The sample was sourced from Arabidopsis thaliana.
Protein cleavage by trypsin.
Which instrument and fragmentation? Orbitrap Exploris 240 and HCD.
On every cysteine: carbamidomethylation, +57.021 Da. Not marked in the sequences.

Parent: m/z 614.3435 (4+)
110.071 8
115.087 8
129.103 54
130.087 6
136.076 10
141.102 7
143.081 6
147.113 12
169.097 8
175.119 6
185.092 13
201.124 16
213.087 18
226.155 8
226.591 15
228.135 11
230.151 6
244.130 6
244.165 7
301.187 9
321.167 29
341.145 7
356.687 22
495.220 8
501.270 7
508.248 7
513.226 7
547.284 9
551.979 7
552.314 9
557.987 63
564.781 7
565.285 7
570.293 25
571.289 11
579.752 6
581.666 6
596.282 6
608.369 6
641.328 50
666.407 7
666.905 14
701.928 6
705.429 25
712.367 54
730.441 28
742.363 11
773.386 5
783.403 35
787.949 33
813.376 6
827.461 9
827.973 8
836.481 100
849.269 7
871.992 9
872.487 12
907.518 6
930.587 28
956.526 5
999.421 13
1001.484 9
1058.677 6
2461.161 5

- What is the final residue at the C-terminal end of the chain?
  Lysine, symbol K.

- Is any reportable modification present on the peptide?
  Negative.

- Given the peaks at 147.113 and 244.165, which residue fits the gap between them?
  The gap amounts to 97.052; the matching residue is proline (P) at residue mass 97.053.

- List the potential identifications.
  KDSPAAAAAPDGATATKPKPPPIGPK [high, 99%]

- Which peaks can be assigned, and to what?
  115.087 internal-AA-CO, 129.103 y1-H2O, 130.087 y1-NH3, 141.102 internal-PA-CO, 143.081 internal-AA, 147.113 y1, 169.097 internal-PA, 185.092 internal-SP, 213.087 internal-PD, 226.155 y2-H2O, 230.151 internal-TK, 244.130 b2, 244.165 y2, 301.187 y3, 321.167 b7++, 341.145 internal-APDG, 356.687 b8++, 557.987 y17+++, 570.293 b6, 581.666 y18+++, 608.369 y6, 641.328 b7, 666.407 y13++, 701.928 y14++, 705.429 y7, 712.367 b8, 730.441 y15++, 783.403 b9, 787.949 y16++, 827.461 y17-H2O++, 827.973 y17-NH3++, 836.481 y17++, 871.992 y18++, 872.487 y18++ isotope, 907.518 y19++, 930.587 y9, 1058.677 y10

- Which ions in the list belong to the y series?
  y1, y2, y3, y6, y7, y9, y10, y13, y14, y15, y16, y17, y18 and y19.